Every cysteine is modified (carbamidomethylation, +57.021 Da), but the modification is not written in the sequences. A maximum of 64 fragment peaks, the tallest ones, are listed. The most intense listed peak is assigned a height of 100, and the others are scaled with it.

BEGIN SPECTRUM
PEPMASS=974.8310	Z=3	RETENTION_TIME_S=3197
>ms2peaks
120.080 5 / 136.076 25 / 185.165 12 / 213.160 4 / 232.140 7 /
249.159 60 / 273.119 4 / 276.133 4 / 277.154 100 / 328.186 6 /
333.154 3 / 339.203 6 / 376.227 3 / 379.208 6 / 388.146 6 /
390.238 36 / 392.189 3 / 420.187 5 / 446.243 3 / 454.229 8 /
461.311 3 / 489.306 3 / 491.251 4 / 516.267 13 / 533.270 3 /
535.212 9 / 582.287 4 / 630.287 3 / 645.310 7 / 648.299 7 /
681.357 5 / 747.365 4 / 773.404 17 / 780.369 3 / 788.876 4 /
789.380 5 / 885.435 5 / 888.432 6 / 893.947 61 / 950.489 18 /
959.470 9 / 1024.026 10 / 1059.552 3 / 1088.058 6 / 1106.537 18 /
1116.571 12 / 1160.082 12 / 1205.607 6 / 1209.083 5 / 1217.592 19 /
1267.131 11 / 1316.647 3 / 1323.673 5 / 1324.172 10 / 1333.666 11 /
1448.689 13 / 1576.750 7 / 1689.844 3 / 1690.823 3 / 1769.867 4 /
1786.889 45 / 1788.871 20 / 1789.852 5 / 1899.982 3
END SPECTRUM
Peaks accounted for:
232.140  y2
379.208  y3
516.267  y4
645.310  y5
773.404  y6
888.432  y7
959.470  y8
1106.537  y9
1205.607  y10
1333.666  y11
1448.689  y12
1576.750  y13
788.876  y13 2+
1689.844  y14
1786.889  y15
893.947  y15 2+
1899.982  y16
950.489  y16 2+
1024.026  y17 2+
1059.552  y18 2+
1088.058  y19 2+
1116.571  y20 2+
1160.082  y21 2+
1217.592  y22 2+
1267.131  y23 2+
1323.673  y24 2+
277.154  b2
390.238  b3
489.306  b4
1316.647  y11-NH3
780.369  y13-NH3 2+
1769.867  y15-NH3
885.435  y15-NH3 2+
1209.083  y22-NH3 2+
249.159  a2
461.311  a4
185.165  int. LV-CO
213.160  int. LV
273.119  int. SGGA
276.133  int. GAF
328.186  int. LVD
333.154  int. GGAF
339.203  int. PLQ
446.243  int. QVFA
454.229  int. PLQD
491.251  int. YLVD
582.287  int. PLQDQ
681.357  int. PLQDQV
120.080  immonium F
136.076  immonium Y
789.380  y13 2+ 13C
1324.172  y24 2+ 13C
Top candidate: IYLVDSGGAFLPLQDQVFADKEHFGR
Est. probability: 99%
Chemical formula: C135H200N34O39
Calculated monoisotopic mass: 2921.4712 Da
Mass error: -0.0 ppm
Cleavages seen: 23 of 25
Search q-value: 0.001
From protein: Propionyl CoA carboxylase beta subunit (lpg1827, Q5ZUH1)
Protein's organism: Legionella pneumophila
Neutral mass: 2921.471 Da
Peptide ends: one end was not made by the enzyme
Residues the ladder does not order: I1-Y2, G25-R26

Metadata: The study's record names Legionella pneumophila subsp. pneumophila and Legionella pneumophila subsp. pneumophila str. Philadelphia 1. Sample conditions: strain: Philadelphia 1 (ATCC 33152); extract: StrepXT affinity purification, SDS-PAGE gel band. The digesting enzyme was trypsin. The spectra were recorded on Orbitrap Exploris 240.